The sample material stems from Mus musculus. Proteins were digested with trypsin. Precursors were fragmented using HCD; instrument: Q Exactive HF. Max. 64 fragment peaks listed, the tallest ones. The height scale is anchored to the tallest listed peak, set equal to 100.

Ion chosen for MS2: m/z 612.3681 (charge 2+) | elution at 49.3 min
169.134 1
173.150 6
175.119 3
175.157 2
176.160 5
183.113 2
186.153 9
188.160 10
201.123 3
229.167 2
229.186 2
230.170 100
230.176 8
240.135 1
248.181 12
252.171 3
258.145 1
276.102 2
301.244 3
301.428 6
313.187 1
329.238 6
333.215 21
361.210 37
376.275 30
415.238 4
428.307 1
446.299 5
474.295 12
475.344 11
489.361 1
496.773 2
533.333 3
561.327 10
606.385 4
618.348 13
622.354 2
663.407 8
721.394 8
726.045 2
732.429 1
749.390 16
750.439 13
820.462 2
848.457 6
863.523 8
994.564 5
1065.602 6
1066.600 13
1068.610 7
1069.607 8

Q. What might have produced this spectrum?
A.
1. (tmt)-MLSGMVK(tmt), probability 0.99

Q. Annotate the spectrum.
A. {"internal-LS-H2O": 183.113, "internal-LS": 201.123, "whole tag": 230.170, "internal-LSG-H2O": 240.135, "internal-LSG": 258.145, "internal-SGM": 276.102, "a1": 333.215, "b1": 361.210, "y1": 376.275, "a2": 446.299, "b2": 474.295, "y2": 475.344, "a3": 533.333, "b3": 561.327, "y3": 606.385, "b4": 618.348, "y4": 663.407, "a5": 721.394, "y5-H2O": 732.429, "b5": 749.390, "y5": 750.439, "a6": 820.462, "b6": 848.457, "y6": 863.523}

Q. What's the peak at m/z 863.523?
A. m/z 863.523 is identified as y6, representing the last 6 residues (LSGMVK), charge 1+.